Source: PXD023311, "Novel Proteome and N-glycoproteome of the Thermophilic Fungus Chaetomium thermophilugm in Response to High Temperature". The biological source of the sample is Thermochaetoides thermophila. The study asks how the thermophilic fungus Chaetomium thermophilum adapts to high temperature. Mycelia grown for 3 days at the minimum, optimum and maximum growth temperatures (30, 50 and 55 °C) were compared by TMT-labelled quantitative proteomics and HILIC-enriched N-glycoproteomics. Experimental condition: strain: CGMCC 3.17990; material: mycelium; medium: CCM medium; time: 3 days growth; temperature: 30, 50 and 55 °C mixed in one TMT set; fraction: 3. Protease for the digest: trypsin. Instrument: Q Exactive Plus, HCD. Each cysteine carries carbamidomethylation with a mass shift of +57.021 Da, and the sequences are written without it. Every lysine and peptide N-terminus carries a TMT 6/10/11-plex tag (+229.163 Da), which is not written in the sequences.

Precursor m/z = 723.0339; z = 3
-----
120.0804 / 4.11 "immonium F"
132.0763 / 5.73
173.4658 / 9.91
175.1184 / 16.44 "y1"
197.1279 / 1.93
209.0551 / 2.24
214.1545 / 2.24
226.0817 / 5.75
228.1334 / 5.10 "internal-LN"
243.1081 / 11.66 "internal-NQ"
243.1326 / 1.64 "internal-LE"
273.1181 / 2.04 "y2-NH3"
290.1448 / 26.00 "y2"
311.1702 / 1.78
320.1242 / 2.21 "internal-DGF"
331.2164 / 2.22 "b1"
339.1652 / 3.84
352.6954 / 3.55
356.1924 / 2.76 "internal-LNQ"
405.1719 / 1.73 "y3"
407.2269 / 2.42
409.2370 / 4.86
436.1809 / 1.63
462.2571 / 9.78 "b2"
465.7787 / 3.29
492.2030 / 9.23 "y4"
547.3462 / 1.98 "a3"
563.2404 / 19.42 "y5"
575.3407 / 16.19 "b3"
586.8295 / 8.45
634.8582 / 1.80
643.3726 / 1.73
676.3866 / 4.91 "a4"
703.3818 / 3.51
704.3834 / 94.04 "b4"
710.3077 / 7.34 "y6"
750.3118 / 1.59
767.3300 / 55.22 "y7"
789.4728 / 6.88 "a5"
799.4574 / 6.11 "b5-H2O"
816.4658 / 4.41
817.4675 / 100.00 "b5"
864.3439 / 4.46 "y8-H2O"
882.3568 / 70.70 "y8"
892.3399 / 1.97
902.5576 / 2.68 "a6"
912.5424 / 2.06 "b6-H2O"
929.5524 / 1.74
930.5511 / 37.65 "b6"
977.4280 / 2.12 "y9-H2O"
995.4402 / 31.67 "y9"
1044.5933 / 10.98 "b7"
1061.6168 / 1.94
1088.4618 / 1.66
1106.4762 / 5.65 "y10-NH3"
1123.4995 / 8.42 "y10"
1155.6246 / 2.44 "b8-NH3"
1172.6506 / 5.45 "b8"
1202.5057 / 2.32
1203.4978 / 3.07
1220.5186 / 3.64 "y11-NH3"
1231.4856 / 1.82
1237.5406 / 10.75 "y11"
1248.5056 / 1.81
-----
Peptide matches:
- TMLELLNQLDGFASDDR (99%)
Molecular formula: C90[13C]4H152N23[15N]O32S | Error: -1.4 ppm | Explained intensity: 87% | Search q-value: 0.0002 | Protein's organism: Chaetomium thermophilum | Neutral mass: 2166.080 Da | Residues the ladder does not order: none